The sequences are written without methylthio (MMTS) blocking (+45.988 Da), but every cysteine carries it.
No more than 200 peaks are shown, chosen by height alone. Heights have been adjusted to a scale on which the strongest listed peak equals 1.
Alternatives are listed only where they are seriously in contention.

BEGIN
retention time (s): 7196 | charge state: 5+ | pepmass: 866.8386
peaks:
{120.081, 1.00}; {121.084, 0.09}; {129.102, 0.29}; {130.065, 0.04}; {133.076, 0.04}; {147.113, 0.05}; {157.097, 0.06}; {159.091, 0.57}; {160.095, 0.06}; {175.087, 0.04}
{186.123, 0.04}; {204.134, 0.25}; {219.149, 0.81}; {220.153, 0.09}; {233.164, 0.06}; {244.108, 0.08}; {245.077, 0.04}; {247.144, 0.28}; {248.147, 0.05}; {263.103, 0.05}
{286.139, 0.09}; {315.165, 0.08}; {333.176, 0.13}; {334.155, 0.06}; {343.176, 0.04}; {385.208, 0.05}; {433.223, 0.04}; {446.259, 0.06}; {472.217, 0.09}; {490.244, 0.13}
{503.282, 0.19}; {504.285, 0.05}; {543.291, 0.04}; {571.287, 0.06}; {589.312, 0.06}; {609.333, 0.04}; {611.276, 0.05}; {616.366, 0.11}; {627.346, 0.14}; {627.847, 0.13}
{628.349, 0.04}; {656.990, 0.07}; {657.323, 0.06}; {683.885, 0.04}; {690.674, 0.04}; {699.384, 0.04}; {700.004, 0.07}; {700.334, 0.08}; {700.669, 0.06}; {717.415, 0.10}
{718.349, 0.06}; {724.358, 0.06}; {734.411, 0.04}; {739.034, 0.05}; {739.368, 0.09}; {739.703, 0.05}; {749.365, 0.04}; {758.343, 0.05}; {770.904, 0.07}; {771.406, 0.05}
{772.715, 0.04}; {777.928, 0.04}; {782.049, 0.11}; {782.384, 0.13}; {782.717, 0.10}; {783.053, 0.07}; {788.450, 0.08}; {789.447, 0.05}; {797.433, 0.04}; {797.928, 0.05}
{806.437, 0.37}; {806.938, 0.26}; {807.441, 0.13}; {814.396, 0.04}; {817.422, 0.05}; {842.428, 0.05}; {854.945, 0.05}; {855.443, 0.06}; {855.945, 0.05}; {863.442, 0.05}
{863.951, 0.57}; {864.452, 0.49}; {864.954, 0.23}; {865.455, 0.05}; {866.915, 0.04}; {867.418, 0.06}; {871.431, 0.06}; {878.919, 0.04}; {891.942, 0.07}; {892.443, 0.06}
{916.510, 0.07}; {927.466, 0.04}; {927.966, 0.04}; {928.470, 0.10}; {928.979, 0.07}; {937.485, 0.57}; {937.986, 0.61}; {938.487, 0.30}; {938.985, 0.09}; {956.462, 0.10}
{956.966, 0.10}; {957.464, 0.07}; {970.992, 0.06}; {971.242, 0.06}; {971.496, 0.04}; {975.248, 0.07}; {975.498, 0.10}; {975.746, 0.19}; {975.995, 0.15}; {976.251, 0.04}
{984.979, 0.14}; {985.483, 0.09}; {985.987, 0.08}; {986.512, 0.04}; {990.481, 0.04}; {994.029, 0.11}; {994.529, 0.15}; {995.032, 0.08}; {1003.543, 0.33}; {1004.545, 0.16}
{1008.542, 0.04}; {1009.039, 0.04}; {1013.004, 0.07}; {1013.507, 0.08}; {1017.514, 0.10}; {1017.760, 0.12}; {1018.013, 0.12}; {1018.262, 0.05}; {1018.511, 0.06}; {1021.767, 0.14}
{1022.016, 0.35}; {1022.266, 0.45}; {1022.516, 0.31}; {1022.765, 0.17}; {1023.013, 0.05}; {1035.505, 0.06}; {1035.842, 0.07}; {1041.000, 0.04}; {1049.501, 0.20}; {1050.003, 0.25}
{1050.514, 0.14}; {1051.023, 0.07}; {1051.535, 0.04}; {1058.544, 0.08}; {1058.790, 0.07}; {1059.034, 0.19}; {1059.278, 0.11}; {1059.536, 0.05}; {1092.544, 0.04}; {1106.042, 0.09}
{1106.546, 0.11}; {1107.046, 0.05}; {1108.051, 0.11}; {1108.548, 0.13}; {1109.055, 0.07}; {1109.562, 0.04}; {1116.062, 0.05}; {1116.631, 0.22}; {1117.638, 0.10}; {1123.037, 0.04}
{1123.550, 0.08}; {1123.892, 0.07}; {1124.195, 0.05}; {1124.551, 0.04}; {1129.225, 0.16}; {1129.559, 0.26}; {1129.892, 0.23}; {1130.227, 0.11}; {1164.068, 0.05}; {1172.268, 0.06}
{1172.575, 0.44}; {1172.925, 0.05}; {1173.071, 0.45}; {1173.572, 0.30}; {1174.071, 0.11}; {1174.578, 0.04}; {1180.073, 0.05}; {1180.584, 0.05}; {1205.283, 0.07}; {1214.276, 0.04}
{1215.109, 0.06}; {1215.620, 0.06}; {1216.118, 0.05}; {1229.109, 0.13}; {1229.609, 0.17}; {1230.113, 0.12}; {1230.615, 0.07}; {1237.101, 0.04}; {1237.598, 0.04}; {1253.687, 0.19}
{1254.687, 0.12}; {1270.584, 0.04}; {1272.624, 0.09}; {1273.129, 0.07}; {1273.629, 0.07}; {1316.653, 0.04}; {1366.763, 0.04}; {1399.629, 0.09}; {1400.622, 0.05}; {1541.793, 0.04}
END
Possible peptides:
  VFWGVEVKPGKPHTHSPSEDELFDGSTLHLSQATLGLEGK, high
Theoretical neutral mass: 4329.1706 Da
Share of listed intensity explained: 65%
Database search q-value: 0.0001
From protein: FK506-binding protein (Mp_5g18010, A0AAF6BJJ2)
Position in protein: 2-41
Order taken from the database: V1-F2, P9-S16, P17-E19
Labelled peaks:
147.113 y_1
204.134 y_2
333.176 y_3
446.259 y_4
503.282 y_5
616.366 y_6
717.415 y_7
788.450 y_8
916.510 y_9
1003.543 y_10
1116.631 y_11
1253.687 y_12
627.346 y_12^2
1366.763 y_13
683.885 y_13^2
734.411 y_14^2
777.928 y_15^2
806.437 y_16^2
863.951 y_17^2
937.485 y_18^2
994.029 y_19^2
1058.544 y_20^2
1116.062 y_21^2
1272.624 y_24^2
1129.225 y_32^3
247.144 b_2
433.223 b_3
490.244 b_4
589.312 b_5
718.349 b_6
817.422 b_7
1108.051 b_20^2
739.034 b_20^3
1172.575 b_21^2
782.049 b_21^3
1229.109 b_22^2
129.102 y_1-H2O
186.123 y_2-H2O
315.165 y_3-H2O
986.512 y_10-NH3
797.433 y_16-H2O^2
797.928 y_16-NH3^2
854.945 y_17-H2O^2
855.443 y_17-NH3^2
219.149 a_2
863.442 parent-NH3^5
157.097 internal GV
244.108 internal WG
245.077 internal ED
263.103 internal FD
286.139 internal GVE
334.155 internal FW
343.176 internal WGV
385.208 internal GVEV
472.217 internal WGVE
120.081 imm. F
159.091 imm. W
121.084 imm. F 13C
160.095 imm. W 13C
220.153 a_2 13C
248.147 b_2 13C
504.285 y_5 13C
627.847 y_12^2 13C
628.349 y_12^2 13C2
739.368 b_20^3 13C
739.703 b_20^3 13C2
782.384 b_21^3 13C
782.717 b_21^3 13C2
783.053 b_21^3 13C3
789.447 y_8 13C
806.938 y_16^2 13C
807.441 y_16^2 13C2
855.945 y_17-NH3^2 13C
864.452 y_17^2 13C
864.954 y_17^2 13C2
865.455 y_17^2 13C3
937.986 y_18^2 13C
938.487 y_18^2 13C2
938.985 y_18^2 13C3
994.529 y_19^2 13C
995.032 y_19^2 13C2
1004.545 y_10 13C
1108.548 b_20^2 13C
1109.055 b_20^2 13C2
1109.562 b_20^2 13C3
1117.638 y_11 13C
1129.559 y_32^3 13C
1129.892 y_32^3 13C2
1130.227 y_32^3 13C3
1173.071 b_21^2 13C
1173.572 b_21^2 13C2
1174.071 b_21^2 13C3
1229.609 b_22^2 13C
1230.113 b_22^2 13C2
1230.615 b_22^2 13C3
1254.687 y_12 13C
1273.129 y_24^2 13C
1273.629 y_24^2 13C2

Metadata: Origin (species): Marchantia polymorpha. Enzymatic digestion was performed using trypsin. Run on Orbitrap Exploris 480, fragmented with HCD.